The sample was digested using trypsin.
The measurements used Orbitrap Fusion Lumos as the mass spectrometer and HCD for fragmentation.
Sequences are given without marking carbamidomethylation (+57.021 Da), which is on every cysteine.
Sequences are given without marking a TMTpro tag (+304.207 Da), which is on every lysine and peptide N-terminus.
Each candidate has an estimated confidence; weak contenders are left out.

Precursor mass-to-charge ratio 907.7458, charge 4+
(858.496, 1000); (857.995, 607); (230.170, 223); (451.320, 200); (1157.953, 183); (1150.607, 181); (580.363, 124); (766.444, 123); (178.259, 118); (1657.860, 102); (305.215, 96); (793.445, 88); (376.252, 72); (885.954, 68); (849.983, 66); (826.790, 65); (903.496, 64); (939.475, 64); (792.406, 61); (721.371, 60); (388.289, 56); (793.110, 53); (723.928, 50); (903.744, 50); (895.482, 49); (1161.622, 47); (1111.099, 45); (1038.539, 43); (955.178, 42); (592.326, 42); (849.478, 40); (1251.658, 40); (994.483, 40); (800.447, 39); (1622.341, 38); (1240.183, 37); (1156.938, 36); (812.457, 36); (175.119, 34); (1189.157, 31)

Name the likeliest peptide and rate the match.
ASEEAFVKESKEETPGTEWEK, confident

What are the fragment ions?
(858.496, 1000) [?]; (857.995, 607) [?]; (230.170, 223) [?]; (451.320, 200) [y1]; (1157.953, 183) [?]; (1150.607, 181) [y7]; (580.363, 124) [y2]; (766.444, 123) [y3]; (178.259, 118) [?]; (1657.860, 102) [?]; (305.215, 96) [intact tag]; (793.445, 88) [b13^3+ iso1]; (376.252, 72) [b1]; (885.954, 68) [?]; (849.983, 66) [?]; (826.790, 65) [b14^3+]; (903.496, 64) [p-NH3^4+]; (939.475, 64) [b6]; (792.406, 61) [b5]; (721.371, 60) [b4]; (388.289, 56) [?]; (793.110, 53) [b13^3+]; (723.928, 50) [?]; (903.744, 50) [p-NH3^4+ iso1]; (895.482, 49) [y4]; (1161.622, 47) [?]; (1111.099, 45) [?]; (1038.539, 43) [b7]; (955.178, 42) [?]; (592.326, 42) [b3]; (849.478, 40) [?]; (1251.658, 40) [y8]; (994.483, 40) [?]; (800.447, 39) [b9^2+]; (1622.341, 38) [?]; (1240.183, 37) [?]; (1156.938, 36) [?]; (812.457, 36) [?]; (175.119, 34) [?]; (1189.157, 31) [b13^2+]